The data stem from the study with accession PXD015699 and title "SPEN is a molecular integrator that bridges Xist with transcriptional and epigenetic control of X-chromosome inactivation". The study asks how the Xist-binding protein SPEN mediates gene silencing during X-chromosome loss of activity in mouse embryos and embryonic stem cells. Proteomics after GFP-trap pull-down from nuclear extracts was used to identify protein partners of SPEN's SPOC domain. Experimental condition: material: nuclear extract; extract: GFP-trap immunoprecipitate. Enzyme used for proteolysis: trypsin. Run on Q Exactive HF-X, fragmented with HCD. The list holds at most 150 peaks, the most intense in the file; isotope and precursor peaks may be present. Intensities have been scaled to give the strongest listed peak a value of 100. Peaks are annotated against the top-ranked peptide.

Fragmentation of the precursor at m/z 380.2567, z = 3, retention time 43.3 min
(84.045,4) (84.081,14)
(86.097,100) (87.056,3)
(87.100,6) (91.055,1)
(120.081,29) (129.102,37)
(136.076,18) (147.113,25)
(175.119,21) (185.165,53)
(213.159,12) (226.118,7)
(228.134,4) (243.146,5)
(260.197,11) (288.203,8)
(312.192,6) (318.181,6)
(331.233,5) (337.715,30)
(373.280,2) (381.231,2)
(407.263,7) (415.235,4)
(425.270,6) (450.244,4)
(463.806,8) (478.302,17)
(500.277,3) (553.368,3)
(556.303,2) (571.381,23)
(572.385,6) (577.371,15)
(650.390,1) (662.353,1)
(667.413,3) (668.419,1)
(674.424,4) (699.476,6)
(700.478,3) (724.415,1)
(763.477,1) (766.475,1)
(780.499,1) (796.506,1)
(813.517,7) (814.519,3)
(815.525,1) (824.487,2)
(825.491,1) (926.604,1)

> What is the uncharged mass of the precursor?
Neutral mass = 3 × (m/z − 1.00728) = 1137.748 Da.

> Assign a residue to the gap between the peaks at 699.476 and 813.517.
The residue matching the gap of 114.041 is asparagine (N), residue mass 114.043.

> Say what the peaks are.
147.113 is y1 +K | 260.197 is y2 +L | 373.280 is y3 +L | 571.381 is y5 +PT | 699.476 is y6 +K | 813.517 is y7 +N | 407.263 is y7++ | 926.604 is y8 +L | 463.806 is y8++ | 213.159 is b2 +LV | 766.475 is b7 | 129.102 is y1-H2O | 553.368 is y5-H2O | 185.165 is a2 | 228.134 is int LN | 243.146 is int NK | 312.192 is int PTL | 84.081 is imm. K-NH3 | 86.097 is imm. L/I | 87.056 is imm. N | 87.100 is imm. L/I 13C | 572.385 is y5 13C | 700.478 is y6 13C | 814.519 is y7 13C | 815.525 is y7 13C2

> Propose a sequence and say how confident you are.
LVLNKPTLLK
Assignment confidence: 99%
Next best: -
Further peaks fit a co-eluting peptide: SPVFALK (2+), giving 331.233 is y3 | 478.302 is y4 | 577.371 is y5 | 674.424 is y6